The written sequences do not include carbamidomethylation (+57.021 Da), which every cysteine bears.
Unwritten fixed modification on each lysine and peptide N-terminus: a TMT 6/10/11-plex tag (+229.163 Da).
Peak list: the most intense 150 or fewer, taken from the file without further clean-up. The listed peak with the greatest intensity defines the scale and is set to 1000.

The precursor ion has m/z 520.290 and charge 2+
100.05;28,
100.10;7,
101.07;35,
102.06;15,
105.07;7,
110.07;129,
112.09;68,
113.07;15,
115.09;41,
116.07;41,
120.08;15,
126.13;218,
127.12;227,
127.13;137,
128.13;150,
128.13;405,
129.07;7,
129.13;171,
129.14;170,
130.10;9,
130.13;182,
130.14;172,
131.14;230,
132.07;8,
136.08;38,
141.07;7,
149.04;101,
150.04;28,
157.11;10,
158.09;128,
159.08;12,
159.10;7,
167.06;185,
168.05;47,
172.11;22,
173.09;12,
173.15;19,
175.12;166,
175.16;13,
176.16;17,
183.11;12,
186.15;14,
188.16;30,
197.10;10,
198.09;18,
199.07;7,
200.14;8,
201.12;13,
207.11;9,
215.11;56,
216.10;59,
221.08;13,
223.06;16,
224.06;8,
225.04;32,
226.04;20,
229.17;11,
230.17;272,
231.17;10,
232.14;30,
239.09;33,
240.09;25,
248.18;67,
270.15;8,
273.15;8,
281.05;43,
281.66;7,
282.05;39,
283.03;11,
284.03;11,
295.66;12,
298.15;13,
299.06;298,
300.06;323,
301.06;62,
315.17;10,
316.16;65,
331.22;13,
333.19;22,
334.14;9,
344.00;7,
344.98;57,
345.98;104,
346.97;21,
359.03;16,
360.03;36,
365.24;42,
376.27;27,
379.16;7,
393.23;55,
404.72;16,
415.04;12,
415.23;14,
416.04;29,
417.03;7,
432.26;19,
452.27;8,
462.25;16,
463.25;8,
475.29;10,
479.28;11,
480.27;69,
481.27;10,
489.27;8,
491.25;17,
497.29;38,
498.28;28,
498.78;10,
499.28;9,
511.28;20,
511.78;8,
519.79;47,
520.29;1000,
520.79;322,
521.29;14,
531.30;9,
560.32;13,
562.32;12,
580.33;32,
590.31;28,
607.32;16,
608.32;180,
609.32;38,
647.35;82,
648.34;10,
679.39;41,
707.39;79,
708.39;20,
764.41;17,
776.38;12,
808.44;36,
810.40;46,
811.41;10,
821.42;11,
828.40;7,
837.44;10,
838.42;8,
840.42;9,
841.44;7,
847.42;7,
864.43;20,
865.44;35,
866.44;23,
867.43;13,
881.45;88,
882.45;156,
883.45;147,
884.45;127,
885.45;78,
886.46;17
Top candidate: YSQVTGR
Confidence: 0.99
Modified residues: only the fixed ones | Theoretical neutral mass: 1038.5661 Da | Bond coverage: 6 of 6 | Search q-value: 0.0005 | Protein: Hepatitis A virus cellular receptor 1 (MGC137099, Q2KII3) | Protein positions: 21-27 | Species: Bos taurus | Peptide ends: one end was not made by the enzyme
Ion assignments: 175.12 -> y1+, 232.14 -> y2+, 333.19 -> y3+, 432.26 -> y4+, 560.32 -> y5+, 647.35 -> y6+, 393.23 -> b1+, 480.27 -> b2+, 608.32 -> b3+, 707.39 -> b4+, 808.44 -> b5+, 157.11 -> y1-H2O+, 158.09 -> y1-NH3+, 215.11 -> y2-NH3+, 316.16 -> y3-NH3+, 415.23 -> y4-NH3+, 462.25 -> b2-H2O+, 590.31 -> b3-H2O+, 365.24 -> a1+, 452.27 -> a2+, 580.33 -> a3+, 679.39 -> a4+, 511.28 -> precursor-H2O++, 520.29 -> precursor++, 315.17 -> SQV internal, 101.07 -> Q immonium, 112.09 -> R-NH3 immonium, 136.08 -> Y immonium, 230.17 -> tag ion, 126.13 -> tag reporter, 127.12 -> tag reporter, 127.13 -> tag reporter, 128.13 -> tag reporter, 128.13 -> tag reporter, 129.13 -> tag reporter, 129.14 -> tag reporter, 130.13 -> tag reporter, 130.14 -> tag reporter, 131.14 -> tag reporter, 159.10 -> y1-NH3+ isotope, 231.17 -> tag ion isotope, 463.25 -> b2-H2O+ isotope, 481.27 -> b2+ isotope, 511.78 -> precursor-H2O++ isotope, 520.79 -> precursor++ isotope, 521.29 -> precursor++ 2nd isotope, 609.32 -> b3+ isotope, 708.39 -> b4+ isotope

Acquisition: The sample comes from Bos taurus. Experimental condition: strain: Holstein; material: blood plasma. Proteins were cut into peptides with trypsin. These spectra were measured on Q Exactive Plus.